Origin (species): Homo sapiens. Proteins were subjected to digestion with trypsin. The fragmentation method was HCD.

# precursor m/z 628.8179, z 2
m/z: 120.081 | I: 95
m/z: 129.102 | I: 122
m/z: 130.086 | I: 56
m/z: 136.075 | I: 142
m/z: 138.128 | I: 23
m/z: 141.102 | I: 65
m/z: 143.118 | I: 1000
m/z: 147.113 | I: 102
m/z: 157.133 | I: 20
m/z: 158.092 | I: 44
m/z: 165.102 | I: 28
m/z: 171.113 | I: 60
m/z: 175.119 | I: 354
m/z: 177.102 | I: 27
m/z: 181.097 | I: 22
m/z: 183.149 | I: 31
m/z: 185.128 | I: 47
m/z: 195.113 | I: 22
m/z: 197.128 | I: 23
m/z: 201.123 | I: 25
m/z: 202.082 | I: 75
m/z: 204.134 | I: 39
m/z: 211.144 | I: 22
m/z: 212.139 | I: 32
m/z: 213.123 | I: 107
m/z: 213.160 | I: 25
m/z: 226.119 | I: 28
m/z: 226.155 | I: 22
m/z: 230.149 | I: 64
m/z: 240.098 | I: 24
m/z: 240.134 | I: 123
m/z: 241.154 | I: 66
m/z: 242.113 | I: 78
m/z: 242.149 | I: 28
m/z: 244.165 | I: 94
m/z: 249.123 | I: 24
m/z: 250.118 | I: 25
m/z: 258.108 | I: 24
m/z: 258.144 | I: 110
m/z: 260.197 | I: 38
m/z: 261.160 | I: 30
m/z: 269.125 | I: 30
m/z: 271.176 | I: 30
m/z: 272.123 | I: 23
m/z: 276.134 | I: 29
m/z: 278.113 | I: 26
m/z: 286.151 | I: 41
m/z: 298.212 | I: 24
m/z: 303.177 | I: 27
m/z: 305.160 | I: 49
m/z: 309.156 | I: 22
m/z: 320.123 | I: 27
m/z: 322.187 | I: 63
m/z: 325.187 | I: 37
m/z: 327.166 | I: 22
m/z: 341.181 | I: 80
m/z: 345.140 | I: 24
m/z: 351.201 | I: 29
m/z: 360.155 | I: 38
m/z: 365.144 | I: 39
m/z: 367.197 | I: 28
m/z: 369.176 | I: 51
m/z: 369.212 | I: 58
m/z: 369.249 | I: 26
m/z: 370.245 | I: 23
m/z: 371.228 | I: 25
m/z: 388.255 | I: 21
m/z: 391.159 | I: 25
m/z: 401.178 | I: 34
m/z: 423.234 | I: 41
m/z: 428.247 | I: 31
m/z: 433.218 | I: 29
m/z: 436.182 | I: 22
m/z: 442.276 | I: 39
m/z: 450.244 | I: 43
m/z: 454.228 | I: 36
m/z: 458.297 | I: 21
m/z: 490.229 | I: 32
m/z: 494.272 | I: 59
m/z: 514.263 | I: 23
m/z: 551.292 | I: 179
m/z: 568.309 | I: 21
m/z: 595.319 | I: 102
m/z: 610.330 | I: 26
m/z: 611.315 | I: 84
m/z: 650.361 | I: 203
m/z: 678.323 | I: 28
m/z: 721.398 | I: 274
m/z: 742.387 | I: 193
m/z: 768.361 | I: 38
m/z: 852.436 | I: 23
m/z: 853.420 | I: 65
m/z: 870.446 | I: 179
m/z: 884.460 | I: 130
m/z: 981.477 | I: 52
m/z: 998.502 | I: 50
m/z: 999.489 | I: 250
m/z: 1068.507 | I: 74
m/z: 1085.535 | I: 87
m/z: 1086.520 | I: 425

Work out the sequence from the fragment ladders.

The precursor, m/z 628.8179 with charge state 2+, has neutral mass 1255.621 Da.

Reading from the C-terminal end, the y series starts at water plus a proton (19.018):
y1 175.119: +156.101 = R
y2 303.177: +128.058 = Q
y3 450.244: +147.067 = F
y4 551.292: +101.048 = T
y5 650.361: +99.069 = V
y6 721.398: +71.037 = A
y7 884.460: +163.062 = Y
y8 999.489: +115.029 = tentatively D
y9 1086.520: +87.031 = S
Spacing between the final y ion and MH+: 170.11 = a gap that fits A + V, or G + L/I (order open)

b-ion ladder, read starting at the N-terminus, from a single proton (1.007):
b2 171.113: +170.106 = a gap that fits A + V, or G + L/I (order open)
b3 258.144: +87.031 = S

Combined: {170.106}S{115.029}YAVTFQR. These steps give only the mass of each gap.

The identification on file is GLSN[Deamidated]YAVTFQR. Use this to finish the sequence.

170.106 = GL (calculated 170.106)
115.029 = N[Deamidated] (calculated 115.027)
Whole peptide: calculated 1255.620 Da, measured 1255.621.

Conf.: 99%
Annotation: 143.118 is a(2), 1086.520 is y(9), 175.119 is y(1), 721.398 is y(6), 999.489 is y(8), 650.361 is y(5), 551.292 is y(4), 136.075 is imm Y, 884.460 is y(7), 240.134 is b(3)-H2O, 258.144 is b(3), 120.081 is imm F, 1068.507 is y(9)-H2O, 230.149 is a(3), 171.113 is b(2), 981.477 is y(8)-H2O, 158.092 is y(1)-NH3, 450.244 is y(3), 286.151 is y(2)-NH3, 433.218 is y(3)-NH3, 276.134 is internal FQ, 303.177 is y(2), 201.123 is internal LS, 249.123 is internal TF